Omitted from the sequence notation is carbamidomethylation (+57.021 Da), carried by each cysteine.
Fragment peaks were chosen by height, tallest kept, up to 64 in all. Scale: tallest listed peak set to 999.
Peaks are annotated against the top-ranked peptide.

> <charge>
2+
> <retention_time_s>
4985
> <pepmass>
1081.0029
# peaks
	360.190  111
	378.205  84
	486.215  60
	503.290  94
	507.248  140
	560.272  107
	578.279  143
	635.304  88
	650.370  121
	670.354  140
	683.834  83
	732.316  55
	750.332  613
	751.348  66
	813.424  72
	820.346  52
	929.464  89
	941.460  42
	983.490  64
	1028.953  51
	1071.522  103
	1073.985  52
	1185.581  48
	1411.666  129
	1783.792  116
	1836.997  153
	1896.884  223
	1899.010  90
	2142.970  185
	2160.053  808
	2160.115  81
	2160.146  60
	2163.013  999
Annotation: 503.290 -> y4, 650.370 -> y5, 813.424 -> y6, 1185.581 -> y9, 1411.666 -> y11, 1783.792 -> y15, 1896.884 -> y16, 378.205 -> b3, 507.248 -> b4, 578.279 -> b5, 635.304 -> b6, 750.332 -> b7, 360.190 -> b3-H2O, 560.272 -> b5-H2O, 732.316 -> b7-H2O
Proposed peptide: YTLEAGDPEDAWYFNTLR
Conf.: almost certain, 99%
Could also be: nothing close
Modified residues: none
Molecular formula: C99H137N23O32
Theoretical neutral mass: 2159.9800 Da
Precursor mass error: +5.2 ppm
Precursor neutral mass: 2159.991 Da

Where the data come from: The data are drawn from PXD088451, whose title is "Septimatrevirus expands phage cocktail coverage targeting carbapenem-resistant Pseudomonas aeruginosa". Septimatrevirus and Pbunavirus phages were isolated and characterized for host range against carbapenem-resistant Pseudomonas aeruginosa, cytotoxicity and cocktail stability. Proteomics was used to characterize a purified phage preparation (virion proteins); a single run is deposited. The protein sample was treated with trypsin for digestion. The peptides were measured on timsTOF HT.